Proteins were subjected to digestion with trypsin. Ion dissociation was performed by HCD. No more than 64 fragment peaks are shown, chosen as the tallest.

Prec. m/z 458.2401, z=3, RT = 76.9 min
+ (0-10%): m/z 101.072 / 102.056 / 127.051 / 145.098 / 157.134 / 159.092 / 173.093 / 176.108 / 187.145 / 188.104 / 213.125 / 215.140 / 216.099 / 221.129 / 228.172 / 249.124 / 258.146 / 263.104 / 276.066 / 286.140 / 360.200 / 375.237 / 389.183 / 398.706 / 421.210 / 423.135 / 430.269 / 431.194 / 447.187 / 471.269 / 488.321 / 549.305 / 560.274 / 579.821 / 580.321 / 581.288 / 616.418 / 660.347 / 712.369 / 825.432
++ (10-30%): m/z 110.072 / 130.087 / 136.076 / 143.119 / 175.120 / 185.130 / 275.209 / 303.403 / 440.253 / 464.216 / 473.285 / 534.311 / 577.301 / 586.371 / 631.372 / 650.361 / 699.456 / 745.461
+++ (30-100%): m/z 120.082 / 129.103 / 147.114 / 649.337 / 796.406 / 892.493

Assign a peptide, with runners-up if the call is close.
* KYN(+0.98)GIFDC(+57.02)VKK - 0.90

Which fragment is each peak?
{"120.082": "Imm-F", "129.103": "y1-H2O", "649.337": "y5", "147.114": "y1", "796.406": "y6", "130.087": "y1-NH3", "136.076": "Imm-Y", "577.301": "b5", "534.311": "y4", "275.209": "y2", "464.216": "b4", "447.187": "b4-NH3", "389.183": "b3-H2O", "560.274": "b5-NH3", "423.135": "FDC(+57.02) internal", "549.305": "a5", "398.706": "y6^2", "286.140": "N(+0.98)GI internal"}

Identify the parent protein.
Citrate transport protein (sea, Q7KSQ0), residues 71 to 81.

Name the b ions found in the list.
b4 and b5.

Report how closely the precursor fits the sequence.
Expected m/z 458.2358; deviation +9.3 ppm.

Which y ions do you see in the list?
y1, y2, y4, y5 and y6.